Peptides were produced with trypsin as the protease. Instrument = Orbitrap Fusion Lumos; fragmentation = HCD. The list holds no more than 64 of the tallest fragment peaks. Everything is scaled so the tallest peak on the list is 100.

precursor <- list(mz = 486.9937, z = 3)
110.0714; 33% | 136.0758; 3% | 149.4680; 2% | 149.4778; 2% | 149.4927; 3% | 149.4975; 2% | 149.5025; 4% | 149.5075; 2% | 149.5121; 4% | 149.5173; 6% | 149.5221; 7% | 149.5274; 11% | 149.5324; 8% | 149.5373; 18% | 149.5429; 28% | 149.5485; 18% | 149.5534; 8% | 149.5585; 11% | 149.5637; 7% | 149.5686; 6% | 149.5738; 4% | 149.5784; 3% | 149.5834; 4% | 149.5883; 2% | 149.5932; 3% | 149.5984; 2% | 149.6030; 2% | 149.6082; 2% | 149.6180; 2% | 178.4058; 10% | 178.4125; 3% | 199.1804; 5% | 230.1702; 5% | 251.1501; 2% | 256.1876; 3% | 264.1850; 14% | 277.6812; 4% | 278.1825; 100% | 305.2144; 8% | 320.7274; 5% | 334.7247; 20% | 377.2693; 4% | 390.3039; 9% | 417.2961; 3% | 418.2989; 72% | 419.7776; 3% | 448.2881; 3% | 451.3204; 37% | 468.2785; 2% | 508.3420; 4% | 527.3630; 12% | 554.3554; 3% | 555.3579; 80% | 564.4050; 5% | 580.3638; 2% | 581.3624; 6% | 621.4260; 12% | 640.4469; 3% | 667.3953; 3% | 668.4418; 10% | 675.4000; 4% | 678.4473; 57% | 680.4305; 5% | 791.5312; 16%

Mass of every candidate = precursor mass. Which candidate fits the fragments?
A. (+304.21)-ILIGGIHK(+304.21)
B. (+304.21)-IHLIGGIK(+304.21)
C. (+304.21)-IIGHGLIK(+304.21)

B, peptide (+304.21)-IHLIGGIK(+304.21).

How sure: 99%
Ion assignments:
H immonium 110.0714
internal-HL 251.1501
b2++ 278.1825
cleaved tag 305.2144
b3++ 334.7247
a1 390.3039
b1 418.2989
b5++ 419.7776
b6++ 448.2881
y1 451.3204
a2 527.3630
b2 555.3579
y2 564.4050
y3 621.4260
a3 640.4469
b3 668.4418
y4 678.4473
y5 791.5312